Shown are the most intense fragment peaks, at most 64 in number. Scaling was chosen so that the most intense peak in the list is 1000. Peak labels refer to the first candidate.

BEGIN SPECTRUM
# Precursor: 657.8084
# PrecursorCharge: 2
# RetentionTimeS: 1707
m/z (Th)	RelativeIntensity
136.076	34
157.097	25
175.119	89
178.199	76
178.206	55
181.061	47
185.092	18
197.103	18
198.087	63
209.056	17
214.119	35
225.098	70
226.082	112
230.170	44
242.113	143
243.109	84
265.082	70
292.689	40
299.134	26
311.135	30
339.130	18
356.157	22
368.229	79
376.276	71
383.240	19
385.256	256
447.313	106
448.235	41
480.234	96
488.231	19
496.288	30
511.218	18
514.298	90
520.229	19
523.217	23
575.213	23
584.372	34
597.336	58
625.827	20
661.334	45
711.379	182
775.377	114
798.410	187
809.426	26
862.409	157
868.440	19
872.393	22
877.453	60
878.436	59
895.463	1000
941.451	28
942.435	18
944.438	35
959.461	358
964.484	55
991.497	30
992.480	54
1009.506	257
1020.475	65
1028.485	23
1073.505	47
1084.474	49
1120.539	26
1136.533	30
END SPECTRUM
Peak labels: 175.12 is y1 +R, 385.26 is y3 +PL, 514.30 is y4 +E, 661.33 is y5 +M[Oxidation], 775.38 is y6 +N, 862.41 is y7 +S, 959.46 is y8 +P, 480.23 is y8++, 1073.51 is y9 +N, 242.11 is b2 +[Acetyl]-AQ, 356.16 is b3 +N, 368.23 is y3-NH3, 496.29 is y4-H2O, 597.34 is y5-CH4SO, 711.38 is y6-CH4SO, 798.41 is y7-CH4SO, 895.46 is y8-CH4SO, 941.45 is y8-H2O, 942.44 is y8-NH3, 448.24 is y8-CH4SO++, 1009.51 is y9-CH4SO, 339.13 is b3-NH3, 523.22 is b5-NH3, 214.12 is a2, 299.13 is internal NPS, 575.21 is internal PSNM[Oxidation]E
Top hit: [Acetyl]-AQNPSNM[Oxidation]EPLR 99%
PTMs: acetylation on the N-terminus and oxidation on M7
Elemental formula: C53H87N17O20S
Mass error: -0.9 ppm
Explained intensity: 67%
Bonds covered: 8 of 10

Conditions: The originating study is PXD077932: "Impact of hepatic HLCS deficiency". Sample source (organism): Mus musculus. Digestion of the proteins employed trypsin. Note that the data were acquired on Orbitrap Fusion Lumos with HCD fragmentation.